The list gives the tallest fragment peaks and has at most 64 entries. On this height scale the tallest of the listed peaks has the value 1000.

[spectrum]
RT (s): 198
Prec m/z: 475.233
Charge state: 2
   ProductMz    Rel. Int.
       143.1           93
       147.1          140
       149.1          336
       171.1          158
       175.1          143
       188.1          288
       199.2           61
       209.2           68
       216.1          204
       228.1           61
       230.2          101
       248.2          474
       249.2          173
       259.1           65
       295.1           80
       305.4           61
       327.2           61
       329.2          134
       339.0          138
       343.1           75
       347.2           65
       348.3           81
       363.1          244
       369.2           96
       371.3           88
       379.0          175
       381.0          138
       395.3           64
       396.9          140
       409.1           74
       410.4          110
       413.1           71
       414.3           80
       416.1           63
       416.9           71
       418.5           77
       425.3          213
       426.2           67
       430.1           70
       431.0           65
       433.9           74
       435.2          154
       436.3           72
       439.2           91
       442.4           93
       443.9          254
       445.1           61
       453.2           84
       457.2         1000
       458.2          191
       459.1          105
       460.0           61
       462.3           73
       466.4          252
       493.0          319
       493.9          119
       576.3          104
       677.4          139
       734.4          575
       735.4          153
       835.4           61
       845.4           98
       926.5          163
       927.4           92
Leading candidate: NTGTNVDTK
Confidence: 99%
PTMs: none | Formula: C37H64N12O17 | Matched intensity: 31% | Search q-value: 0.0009 | Termini: one end was not made by the enzyme | Stretches of unproven order: none
Fragment matches: {"y1": 147.1, "a2": 188.1, "b2-17": 199.2, "b2": 216.1, "y2-18": 230.2, "y2": 248.2, "y3": 363.1, "y8^2": 418.5, "y4": 462.3, "prec-18^2": 466.4, "y5": 576.3, "y6": 677.4, "y7": 734.4, "y7 M+1": 735.4, "y8": 835.4}

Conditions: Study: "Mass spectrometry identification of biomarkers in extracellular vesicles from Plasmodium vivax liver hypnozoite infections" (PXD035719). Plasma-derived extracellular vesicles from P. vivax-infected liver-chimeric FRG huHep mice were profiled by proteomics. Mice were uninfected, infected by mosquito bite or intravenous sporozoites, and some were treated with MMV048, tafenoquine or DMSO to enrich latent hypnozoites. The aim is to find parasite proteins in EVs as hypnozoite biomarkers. Recorded for this sample: material: plasma extracellular vesicles. Digestion enzyme: trypsin. The mass spectrometer used was Orbitrap Fusion Lumos, with HCD as the fragmentation method. Fragments were measured at unit resolution, so match them within 0.5 m/z.